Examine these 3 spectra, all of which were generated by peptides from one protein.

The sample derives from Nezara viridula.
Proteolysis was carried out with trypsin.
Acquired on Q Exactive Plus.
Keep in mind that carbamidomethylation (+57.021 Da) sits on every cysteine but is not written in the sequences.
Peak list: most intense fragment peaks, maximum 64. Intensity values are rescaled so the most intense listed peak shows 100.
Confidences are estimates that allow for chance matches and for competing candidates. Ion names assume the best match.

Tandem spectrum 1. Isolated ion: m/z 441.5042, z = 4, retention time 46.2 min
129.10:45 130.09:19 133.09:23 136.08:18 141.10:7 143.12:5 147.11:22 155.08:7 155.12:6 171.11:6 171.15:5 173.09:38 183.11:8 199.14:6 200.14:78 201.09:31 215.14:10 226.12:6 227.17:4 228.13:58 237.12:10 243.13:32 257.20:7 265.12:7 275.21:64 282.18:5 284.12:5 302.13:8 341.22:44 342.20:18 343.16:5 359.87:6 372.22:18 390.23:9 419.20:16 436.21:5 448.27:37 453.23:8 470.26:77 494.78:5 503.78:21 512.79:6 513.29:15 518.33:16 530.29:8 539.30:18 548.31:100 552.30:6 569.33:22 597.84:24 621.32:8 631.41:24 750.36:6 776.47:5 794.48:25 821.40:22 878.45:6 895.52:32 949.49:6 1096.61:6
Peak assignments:
y1 +K 147.11
y2 +K 275.21
y3 +D 390.23
y4 +K 518.33
y5 +I 631.41
y6 +Y 794.48
y7 +T 895.52
y7^2 448.27
y8^2 +E 512.79
y9^2 +A 548.31
y10^2 +V 597.84
b2 +NI 228.13
b3 +L 341.22
b4 +E 470.26
b5 +V 569.33
y1-18 129.10
y1-17 130.09
y2-18 257.20
y3-18 372.22
y6-18 776.47
y8-18^2 503.78
y9-18^2 539.30
b4-17 453.23
b5-17 552.30
a2 200.14
VA-28 internal 143.12
VA internal 171.11
VV-28 internal 171.15
AE-28 internal 173.09
VV internal 199.14
AE internal 201.09
LE-28 internal 215.14
IL internal 227.17
TY-28 internal 237.12
LE internal 243.13
TY internal 265.12
AET-18 internal 284.12
AET internal 302.13
LEV internal 342.20
imm(Y) 136.08
Best match: NILEVVAETYIKDKK
Confidence in the match: 0.99

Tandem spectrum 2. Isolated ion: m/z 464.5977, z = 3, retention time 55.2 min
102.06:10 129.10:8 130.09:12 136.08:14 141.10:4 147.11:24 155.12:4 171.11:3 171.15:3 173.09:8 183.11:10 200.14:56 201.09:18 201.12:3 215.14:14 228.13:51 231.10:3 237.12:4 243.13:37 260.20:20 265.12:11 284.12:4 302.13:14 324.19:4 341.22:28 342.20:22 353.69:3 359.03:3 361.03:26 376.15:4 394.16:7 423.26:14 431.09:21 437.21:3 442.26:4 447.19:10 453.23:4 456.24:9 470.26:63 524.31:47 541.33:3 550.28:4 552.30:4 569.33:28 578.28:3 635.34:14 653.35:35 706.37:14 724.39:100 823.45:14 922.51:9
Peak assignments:
y1 +K 147.11
y2 +I 260.20
y3 +Y 423.26
y4 +T 524.31
y5 +E 653.35
y6 +A 724.39
y7 +V 823.45
b2 +NI 228.13
b3 +L 341.22
b4 +E 470.26
b5 +V 569.33
y1-18 129.10
y1-17 130.09
y5-18 635.34
y6-18 706.37
y6-18^2 353.69
b3-17 324.19
b4-17 453.23
b5-17 552.30
a2 200.14
a4 442.26
a5 541.33
VA internal 171.11
AE-28 internal 173.09
AE internal 201.09
LE-28 internal 215.14
ET internal 231.10
TY-28 internal 237.12
LE internal 243.13
TY internal 265.12
AET-18 internal 284.12
AET internal 302.13
LEV internal 342.20
ETY-18 internal 376.15
ETY internal 394.16
imm(E) 102.06
imm(Y) 136.08
Best match: NILEVVAETYIK
Confidence in the match: 0.99

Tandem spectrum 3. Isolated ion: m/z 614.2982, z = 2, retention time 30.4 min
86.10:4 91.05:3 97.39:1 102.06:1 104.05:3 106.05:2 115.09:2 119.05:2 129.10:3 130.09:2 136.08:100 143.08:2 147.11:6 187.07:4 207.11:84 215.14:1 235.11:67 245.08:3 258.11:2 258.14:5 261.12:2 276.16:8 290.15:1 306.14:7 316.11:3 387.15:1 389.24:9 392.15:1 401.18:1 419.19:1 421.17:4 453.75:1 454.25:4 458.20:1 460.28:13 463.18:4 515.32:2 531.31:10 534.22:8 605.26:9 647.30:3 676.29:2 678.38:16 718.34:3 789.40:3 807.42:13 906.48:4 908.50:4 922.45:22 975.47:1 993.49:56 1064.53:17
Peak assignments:
y1 +K 147.11
y2 +E 276.16
y3 +I 389.24
y4 +A 460.28
y5 +A 531.31
y6 +F 678.38
y7 +E 807.42
y8 +D 922.45
y9 +A 993.49
y10 +A 1064.53
b2 +YA 235.11
b3 +A 306.14
b4 +D 421.17
y1-18 129.10
y1-17 130.09
y2-18 258.14
y9-18 975.47
a2 207.11
AA-28 internal 115.09
AA internal 143.08
AD internal 187.07
DE internal 245.08
AAD internal 258.11
FAA internal 290.15
ADE internal 316.11
AADE internal 387.15
DEF internal 392.15
EFAA internal 419.19
ADEF internal 463.18
imm(L/I) 86.10
imm(E) 102.06
imm(Y) 136.08
Best match: YAADEFAAIEK
Confidence in the match: 0.99

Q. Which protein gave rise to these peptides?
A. Neuropeptide (NEZAVI_LOCUS15864, A0A9P0HV58).

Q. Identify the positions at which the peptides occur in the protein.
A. YAADEFAAIEK (53-63), NILEVVAETYIK (226-237), NILEVVAETYIKDKK (226-240).

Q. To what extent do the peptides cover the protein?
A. Covered residues: 26/310 (8%).